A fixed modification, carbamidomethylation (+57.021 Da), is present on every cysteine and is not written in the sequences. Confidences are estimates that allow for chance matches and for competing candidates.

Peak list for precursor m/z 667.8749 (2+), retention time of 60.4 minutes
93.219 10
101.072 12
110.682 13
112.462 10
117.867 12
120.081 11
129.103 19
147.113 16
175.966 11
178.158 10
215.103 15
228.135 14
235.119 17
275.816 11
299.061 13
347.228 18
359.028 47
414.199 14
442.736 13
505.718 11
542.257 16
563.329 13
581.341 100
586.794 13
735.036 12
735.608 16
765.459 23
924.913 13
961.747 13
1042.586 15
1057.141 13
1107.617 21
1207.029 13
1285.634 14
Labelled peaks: 147.11: y1, 347.23: y3, 581.34: y5, 765.46: y7, 1107.62: y11, 228.14: b3, 129.10: y1-H2O, 563.33: y5-H2O, 101.07: a2
Putative peptide: GAVDGGLAIPHSLK
Probability correct: 0.90
Alternatives: none in contention
Elemental formula: C59H99N17O18; Share of listed intensity explained: 40%; Cleavages seen: 5 of 13; Protein: Large ribosomal subunit protein uL18 (rpl5a, A0A8P4GJP3); Taxon: Dicentrarchus labrax; Precursor neutral mass: 1333.735 Da

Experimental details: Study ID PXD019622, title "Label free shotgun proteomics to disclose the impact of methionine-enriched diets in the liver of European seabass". The sample was prepared from Dicentrarchus labrax. Experimental condition: material: liver; time: 85 days of feeding. Digest: trypsin. These spectra were measured on Q Exactive.